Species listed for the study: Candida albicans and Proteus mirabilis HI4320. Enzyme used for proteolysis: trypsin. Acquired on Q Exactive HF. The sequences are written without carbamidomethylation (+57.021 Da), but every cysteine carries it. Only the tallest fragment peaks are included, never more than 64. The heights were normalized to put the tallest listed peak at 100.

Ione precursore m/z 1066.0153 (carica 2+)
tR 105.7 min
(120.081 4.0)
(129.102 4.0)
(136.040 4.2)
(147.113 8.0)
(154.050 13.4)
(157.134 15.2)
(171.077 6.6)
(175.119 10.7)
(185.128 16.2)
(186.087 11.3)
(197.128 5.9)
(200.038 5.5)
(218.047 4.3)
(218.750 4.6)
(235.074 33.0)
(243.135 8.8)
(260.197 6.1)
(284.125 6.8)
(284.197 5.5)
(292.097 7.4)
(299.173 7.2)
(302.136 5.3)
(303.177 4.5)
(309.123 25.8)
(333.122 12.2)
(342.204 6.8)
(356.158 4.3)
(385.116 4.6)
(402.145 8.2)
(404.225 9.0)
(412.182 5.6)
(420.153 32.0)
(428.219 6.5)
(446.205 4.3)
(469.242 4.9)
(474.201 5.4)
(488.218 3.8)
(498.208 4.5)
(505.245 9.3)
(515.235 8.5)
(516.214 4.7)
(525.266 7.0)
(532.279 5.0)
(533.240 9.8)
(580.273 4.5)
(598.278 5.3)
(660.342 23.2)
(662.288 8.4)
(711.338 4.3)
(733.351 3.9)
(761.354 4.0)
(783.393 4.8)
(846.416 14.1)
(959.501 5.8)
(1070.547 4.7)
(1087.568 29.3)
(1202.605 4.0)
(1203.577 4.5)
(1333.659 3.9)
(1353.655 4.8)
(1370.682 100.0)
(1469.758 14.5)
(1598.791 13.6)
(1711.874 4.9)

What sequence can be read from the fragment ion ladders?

Precursor record: m/z 1066.0153 | charge 2+ | neutral mass 2130.016 Da.

y ladder, starting at 19.018 for water plus a proton, read from the C-terminus:
y1 175.119: +156.101 = R
y2 303.177: +128.058 = Q
y3 404.225: +101.048 = T
y4 532.279: +128.054 = Q
y? 660.342: +128.063 = a gap, perhaps Q, or A + G
y? 846.416: +186.074 = W
y? 959.501: +113.085 = L/I
y? 1087.568: +128.067 = Q
y? 1202.605: +115.037 = D
y? 1370.682: +168.077 = a gap, perhaps A + P
y? 1469.758: +99.076 = V
y? 1598.791: +129.033 = E
y? 1711.874: +113.083 = L/I
Delta mass, final y ion to intact peptide (MH+): 419.15 = unidentified residues

The b ions, taken from the N-terminus, build up from a proton (1.007):
b2 235.074: +234.067 = a gap, perhaps M(+15.99) + S
b3 292.097: +57.023 = G
b4 420.153: +128.056 = Q
b5 533.240: +113.087 = L/I
b6 662.288: +129.048 = E
b7 761.354: +99.066 = V

Combined: [gap 234.067]GQLEV[gap 168.077]DQLW[gap 128.063]QTQR. These steps give only the mass of each gap. Leu and Ile weigh the same, so both are written L.

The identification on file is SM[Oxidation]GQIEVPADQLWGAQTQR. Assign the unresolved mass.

234.067 = SM[Oxidation] (calculated 234.067)
168.077 = PA (calculated 168.090)
128.063 = GA (calculated 128.059)
The peptide's calculated mass is 2130.016 Da.

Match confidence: very strong
Fragment ions:
- y_1, 175.119
- y_2, 303.177
- y_3, 404.225
- y_4, 532.279
- y_6, 660.342
- y_7, 846.416
- y_8, 959.501
- y_9, 1087.568
- y_10, 1202.605
- y_12, 1370.682
- y_13, 1469.758
- y_14, 1598.791
- y_15, 1711.874
- b_2, 235.074
- b_3, 292.097
- b_4, 420.153
- b_5, 533.240
- b_6, 662.288
- b_7, 761.354
- y_9-NH3, 1070.547
- y_12-NH3, 1353.655
- b_2-CH4SO, 171.077
- b_4-CH4SO, 356.158
- b_4-H2O, 402.145
- b_5-CH4SO, 469.242
- b_5-H2O, 515.235
- b_5-NH3, 516.214
- b_6-CH4SO, 598.278
- a_5, 505.245
- a_7, 733.351
- internal GQ, 186.087
- internal VP, 197.128
- internal IE, 243.135
- internal PAD, 284.125
- internal GQI, 299.173
- internal M[Oxidation]GQ, 333.122
- internal IEV, 342.204
- internal PADQ, 412.182
- internal M[Oxidation]GQI, 446.205
- internal PADQL, 525.266